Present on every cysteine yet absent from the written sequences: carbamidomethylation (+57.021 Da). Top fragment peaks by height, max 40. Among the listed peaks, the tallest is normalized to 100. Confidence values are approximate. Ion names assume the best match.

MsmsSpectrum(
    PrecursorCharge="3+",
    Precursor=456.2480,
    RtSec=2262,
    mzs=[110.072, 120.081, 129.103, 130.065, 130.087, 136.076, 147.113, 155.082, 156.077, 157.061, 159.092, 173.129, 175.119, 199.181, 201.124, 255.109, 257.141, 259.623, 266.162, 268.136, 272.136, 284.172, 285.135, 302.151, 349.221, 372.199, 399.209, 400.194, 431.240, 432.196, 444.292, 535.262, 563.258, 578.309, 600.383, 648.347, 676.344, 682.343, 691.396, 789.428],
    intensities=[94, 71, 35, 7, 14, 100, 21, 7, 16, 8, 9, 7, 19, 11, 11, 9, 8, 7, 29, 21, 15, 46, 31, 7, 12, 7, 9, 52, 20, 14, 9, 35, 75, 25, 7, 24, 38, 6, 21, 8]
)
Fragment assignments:
| m/z | ion |
|---|---|
| 147.113 | y1 +K |
| 284.172 | y2 +H |
| 431.240 | y3 +F |
| 578.309 | y4 +F |
| 691.396 | y5 +L |
| 272.136 | b2 +DR |
| 400.194 | b3 +Q |
| 563.258 | b4 +Y |
| 676.344 | b5 +L |
| 789.428 | b6 +L |
| 129.103 | y1-H2O |
| 130.087 | y1-NH3 |
| 266.162 | y2-H2O |
| 255.109 | b2-NH3 |
| 372.199 | a3 |
| 535.262 | a4 |
| 648.347 | a5 |
| 257.141 | int. FH-CO |
| 285.135 | int. FH |
| 110.072 | immonium H |
| 120.081 | immonium F |
| 136.076 | immonium Y |
Best candidate: DRQYLLFFHK
Est. probability: 99%
Modifications: none; Molecular formula: C66H95N17O15; Bonds covered: 8 of 9; Taxon: Mus musculus; Measured neutral mass: 1365.722 Da

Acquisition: Derived from Mus musculus. Digestion of the proteins employed trypsin. Which instrument? Q Exactive.